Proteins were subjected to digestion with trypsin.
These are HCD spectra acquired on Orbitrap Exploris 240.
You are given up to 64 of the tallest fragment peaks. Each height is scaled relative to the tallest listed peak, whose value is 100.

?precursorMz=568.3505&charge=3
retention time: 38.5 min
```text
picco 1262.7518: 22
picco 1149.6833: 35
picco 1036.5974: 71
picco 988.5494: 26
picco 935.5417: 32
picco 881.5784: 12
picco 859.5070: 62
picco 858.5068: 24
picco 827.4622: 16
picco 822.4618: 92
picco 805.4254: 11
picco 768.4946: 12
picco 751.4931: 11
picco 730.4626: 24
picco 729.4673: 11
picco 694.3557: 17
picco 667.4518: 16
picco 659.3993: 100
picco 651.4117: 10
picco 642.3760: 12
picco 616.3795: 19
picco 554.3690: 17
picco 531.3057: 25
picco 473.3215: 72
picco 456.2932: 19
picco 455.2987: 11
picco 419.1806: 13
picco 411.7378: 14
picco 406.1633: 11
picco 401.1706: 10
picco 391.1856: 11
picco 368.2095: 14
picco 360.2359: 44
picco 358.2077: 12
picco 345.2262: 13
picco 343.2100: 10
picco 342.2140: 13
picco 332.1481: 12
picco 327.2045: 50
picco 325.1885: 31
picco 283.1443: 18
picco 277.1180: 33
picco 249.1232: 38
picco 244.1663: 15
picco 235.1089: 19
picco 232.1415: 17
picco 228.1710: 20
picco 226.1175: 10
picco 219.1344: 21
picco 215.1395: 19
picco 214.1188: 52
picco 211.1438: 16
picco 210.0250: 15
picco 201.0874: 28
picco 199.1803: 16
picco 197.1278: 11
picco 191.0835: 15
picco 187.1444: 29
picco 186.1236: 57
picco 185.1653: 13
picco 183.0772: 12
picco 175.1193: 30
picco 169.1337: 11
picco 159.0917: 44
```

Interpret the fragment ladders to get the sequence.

Given a precursor m/z of 568.3505 and a charge of 3+, the neutral mass equals 1702.030 Da.

Starting from water plus a proton (19.018), the y series reads from the C-terminus:
y 360.2359: +341.2181 = a gap (residues unknown)
y 473.3215: +113.0856 = L/I
y 659.3993: +186.0778 = W
y 822.4618: +163.0625 = Y
y 935.5417: +113.0799 = L/I
y 1036.5974: +101.0557 = T
y 1149.6833: +113.0859 = L/I
y 1262.7518: +113.0685 = L/I
MH+ minus the last y ion: 440.29 = a gap (residues unknown)

b-ion series, N-terminus onward, starting at 1.007 (a proton):
b2 228.1710: +227.1637 = a gap consistent with K + V
b3 342.2140: +114.0430 = N
b5 554.3690: +212.1550 = a gap consistent with L/I + V
b6 667.4518: +113.0828 = L/I
b7 768.4946: +101.0428 = T
b8 881.5784: +113.0838 = L/I

Joining the ladders at b 342.2140 and y 1262.7518: 99.08 = V

So far the sequence reads [227.1637]NVLLTLYWL[341.2181], with masses in place of the unread parts. L is written for L/I.

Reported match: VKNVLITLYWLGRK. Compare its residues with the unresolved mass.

- VK: calculated 227.163, observed 227.1637
- GRK: calculated 341.218, observed 341.2181
Total: 1702.029 Da calculated, 1702.030 Da from the precursor.

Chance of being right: 99%
Explained peaks:
m/z 360.2359: y3
m/z 473.3215: y4
m/z 659.3993: y5
m/z 822.4618: y6
m/z 411.7378: y6²⁺
m/z 935.5417: y7
m/z 1036.5974: y8
m/z 1149.6833: y9
m/z 1262.7518: y10
m/z 228.1710: b2
m/z 342.2140: b3
m/z 554.3690: b5
m/z 667.4518: b6
m/z 768.4946: b7
m/z 881.5784: b8
m/z 343.2100: y3-NH3
m/z 456.2932: y4-NH3
m/z 642.3760: y5-NH3
m/z 805.4254: y6-NH3
m/z 211.1438: b2-NH3
m/z 325.1885: b3-NH3
m/z 186.1236: internal-NV-CO
m/z 187.1444: internal-IT-CO
m/z 197.1278: internal-IT-H2O
m/z 214.1188: internal-NV
m/z 215.1395: internal-IT
m/z 327.2045: internal-NVL
m/z 455.2987: internal-KNVL
m/z 159.0917: W immonium